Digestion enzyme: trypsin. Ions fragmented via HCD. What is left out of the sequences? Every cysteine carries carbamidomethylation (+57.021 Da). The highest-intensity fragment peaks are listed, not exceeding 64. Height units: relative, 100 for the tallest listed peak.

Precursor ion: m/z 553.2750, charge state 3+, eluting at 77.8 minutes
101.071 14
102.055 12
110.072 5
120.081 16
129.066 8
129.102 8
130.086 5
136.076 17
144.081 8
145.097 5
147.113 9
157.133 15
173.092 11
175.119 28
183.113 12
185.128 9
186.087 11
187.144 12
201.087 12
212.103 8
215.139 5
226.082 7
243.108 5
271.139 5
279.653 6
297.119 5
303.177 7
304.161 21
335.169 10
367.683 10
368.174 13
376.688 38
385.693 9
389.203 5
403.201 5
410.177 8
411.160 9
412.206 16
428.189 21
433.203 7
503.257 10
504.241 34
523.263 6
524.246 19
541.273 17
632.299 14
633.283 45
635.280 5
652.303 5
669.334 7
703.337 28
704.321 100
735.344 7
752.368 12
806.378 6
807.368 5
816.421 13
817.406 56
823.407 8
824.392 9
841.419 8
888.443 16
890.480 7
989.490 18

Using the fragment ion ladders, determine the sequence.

The precursor at m/z 553.2750, charge 3+, has a neutral mass of 1656.803 Da.

y series (read from the C-terminus; start 19.018, water plus a proton):
y1 175.119: +156.101 = R
y2 304.161: +129.042 = tentatively E
y3 433.203: +129.042 = E
y4 504.241: +71.038 = A
y5 633.283: +129.042 = E
y6 704.321: +71.038 = A
y7 817.406: +113.085 = L/I
y8 888.443: +71.037 = A
y9 989.490: +101.047 = T
Remaining mass between the last y ion and MH+: 668.32 = a stretch that the mass alone does not identify

b ladder, read from the N-terminal end, beginning with a proton (1.007):
b2 243.108: +242.101 = a gap that fits N + Q (order open)
b4 428.189: +185.081 = a gap that fits A + N, or G + Q (order open)
b5 541.273: +113.084 = L/I
b6 669.334: +128.061 = Q
b8 841.419: +172.085 = a gap that fits A + T (order open)

These singly charged ions give only part of the sequence: [gap 242.101][gap 185.081]LQTALAEAE[gap 129.042]R. Each L may be isoleucine.

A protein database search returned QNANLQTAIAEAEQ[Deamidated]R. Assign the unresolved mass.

242.101 Da is QN, whose residues add up to 242.102.
185.081 Da is AN, whose residues add up to 185.080.
129.042 Da is Q[Deamidated], whose residues add up to 129.043.
Its calculated mass is 1656.807 Da, and the precursor gives 1656.803.

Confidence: high
Matched peaks: 101.071 -> a1, 102.055 -> immonium E, 145.097 -> TA-CO internal, 157.133 -> AI-CO internal, 173.092 -> TA internal, 175.119 -> y1, 185.128 -> AI internal, 186.087 -> NA internal, 201.087 -> AE internal, 226.082 -> b2-NH3, 243.108 -> b2, 297.119 -> b3-NH3, 304.161 -> y2, 410.177 -> b4-H2O, 411.160 -> b4-NH3, 428.189 -> b4, 433.203 -> y3, 504.241 -> y4, 523.263 -> b5-H2O, 524.246 -> b5-NH3, 541.273 -> b5, 633.283 -> y5, 652.303 -> b6-NH3, 669.334 -> b6, 704.321 -> y6, 752.368 -> b7-H2O, 817.406 -> y7, 823.407 -> b8-H2O, 824.392 -> b8-NH3, 841.419 -> b8, 888.443 -> y8, 989.490 -> y9